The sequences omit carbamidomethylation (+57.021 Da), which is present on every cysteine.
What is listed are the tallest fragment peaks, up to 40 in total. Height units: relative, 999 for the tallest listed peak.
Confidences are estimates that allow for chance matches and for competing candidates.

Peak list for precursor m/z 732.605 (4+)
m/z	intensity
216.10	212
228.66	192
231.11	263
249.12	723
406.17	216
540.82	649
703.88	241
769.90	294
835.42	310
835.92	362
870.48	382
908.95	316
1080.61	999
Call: EFFGSSQLSQFMDQTNPLSEITHKR (prob. 60%)
Matched peaks: [(870.48, "y7"), (1080.61, "y9"), (540.82, "y9^2+"), (769.90, "y13^2+"), (835.42, "y14^2+"), (908.95, "y15^2+"), (703.88, "y12-NH3^2+"), (406.17, "b3-H2O"), (249.12, "a2"), (216.10, "internal SQ"), (835.92, "y14^2+ isotope")]

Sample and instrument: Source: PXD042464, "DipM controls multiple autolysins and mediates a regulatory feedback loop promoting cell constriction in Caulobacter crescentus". This one is from Caulobacter vibrioides. The study maps protein interaction partners of the cell-division regulator DipM and its autolysin targets in Caulobacter crescentus by crosslinking co-immunoprecipitation and mass spectrometry. These runs belong to the SdpA-FLAG bait experiment, in which the FLAG-tagged lytic transglycosylase SdpA is compared with an untagged SdpA control strain. Proteins were subjected to digestion with trypsin. Spectra from Q Exactive Plus, fragmentation method HCD.